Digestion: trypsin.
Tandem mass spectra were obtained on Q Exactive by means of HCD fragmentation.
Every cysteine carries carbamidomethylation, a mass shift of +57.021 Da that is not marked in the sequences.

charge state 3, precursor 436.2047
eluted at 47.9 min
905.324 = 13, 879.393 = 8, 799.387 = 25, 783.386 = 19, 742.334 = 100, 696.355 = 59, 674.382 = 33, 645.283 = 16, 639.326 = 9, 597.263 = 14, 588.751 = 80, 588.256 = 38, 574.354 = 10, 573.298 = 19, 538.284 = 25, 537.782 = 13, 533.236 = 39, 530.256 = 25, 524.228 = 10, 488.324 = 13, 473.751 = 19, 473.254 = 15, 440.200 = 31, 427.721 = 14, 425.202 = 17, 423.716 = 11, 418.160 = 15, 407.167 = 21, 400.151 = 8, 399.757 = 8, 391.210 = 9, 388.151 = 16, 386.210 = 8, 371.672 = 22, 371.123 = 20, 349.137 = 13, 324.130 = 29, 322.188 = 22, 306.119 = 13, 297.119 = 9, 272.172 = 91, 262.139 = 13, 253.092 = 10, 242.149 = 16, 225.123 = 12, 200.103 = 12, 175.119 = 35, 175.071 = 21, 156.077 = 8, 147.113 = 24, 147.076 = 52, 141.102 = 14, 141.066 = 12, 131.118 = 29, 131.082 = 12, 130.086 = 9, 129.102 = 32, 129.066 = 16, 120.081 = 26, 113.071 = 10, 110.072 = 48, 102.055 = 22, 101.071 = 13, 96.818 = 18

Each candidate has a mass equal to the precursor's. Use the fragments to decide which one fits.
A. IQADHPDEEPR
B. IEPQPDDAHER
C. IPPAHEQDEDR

Pick A, IQADHPDEEPR. b and y ions that find a matching peak: 11 for A, 2 for B and 2 for C.

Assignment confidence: very high, 99%
Peak annotations: 175.119 (y_1); 272.172 (y_2); 530.256 (y_4); 645.283 (y_5); 742.334 (y_6); 371.672 (y_6 2+); 879.393 (y_7); 440.200 (y_7 2+); 533.236 (y_9 2+); 597.263 (y_10 2+); 242.149 (b_2); 524.228 (y_9-H2O 2+); 588.256 (y_10-H2O 2+); 588.751 (y_10-NH3 2+); 225.123 (b_2-NH3); 200.103 (int. QA); 253.092 (int. DH); 324.130 (int. ADH); 101.071 (Imm-Q); 102.055 (Imm-E); 110.072 (Imm-H)